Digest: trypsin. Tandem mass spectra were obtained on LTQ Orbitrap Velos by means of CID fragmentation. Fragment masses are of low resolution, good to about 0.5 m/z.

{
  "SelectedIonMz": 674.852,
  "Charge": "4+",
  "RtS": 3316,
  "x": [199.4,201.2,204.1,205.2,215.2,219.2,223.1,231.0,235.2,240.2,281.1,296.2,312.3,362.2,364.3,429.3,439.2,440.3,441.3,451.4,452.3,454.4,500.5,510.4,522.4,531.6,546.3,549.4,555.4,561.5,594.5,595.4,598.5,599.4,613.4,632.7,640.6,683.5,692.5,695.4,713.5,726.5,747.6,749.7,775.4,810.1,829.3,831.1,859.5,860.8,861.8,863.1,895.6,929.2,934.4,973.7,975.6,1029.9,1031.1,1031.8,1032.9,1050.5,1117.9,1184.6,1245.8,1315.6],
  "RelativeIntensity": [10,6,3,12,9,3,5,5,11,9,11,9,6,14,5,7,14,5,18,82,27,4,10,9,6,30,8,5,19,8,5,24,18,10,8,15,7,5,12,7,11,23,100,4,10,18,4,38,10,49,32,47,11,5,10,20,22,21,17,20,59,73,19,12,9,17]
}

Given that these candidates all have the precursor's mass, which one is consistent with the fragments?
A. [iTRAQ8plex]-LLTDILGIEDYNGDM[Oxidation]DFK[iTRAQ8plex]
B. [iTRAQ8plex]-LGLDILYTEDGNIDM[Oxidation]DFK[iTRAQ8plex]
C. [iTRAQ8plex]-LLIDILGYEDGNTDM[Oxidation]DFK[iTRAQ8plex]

A.

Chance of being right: 99%
Fragment assignments:
y1	451.4
y2	598.5
y3	713.5
y5	975.6
b2	531.6
b3	632.7
b4	747.6
b6	973.7
b16^2+	1050.5
b5 or y4	860.8
y15^2+ or y6	1032.9
y1 isotope	452.3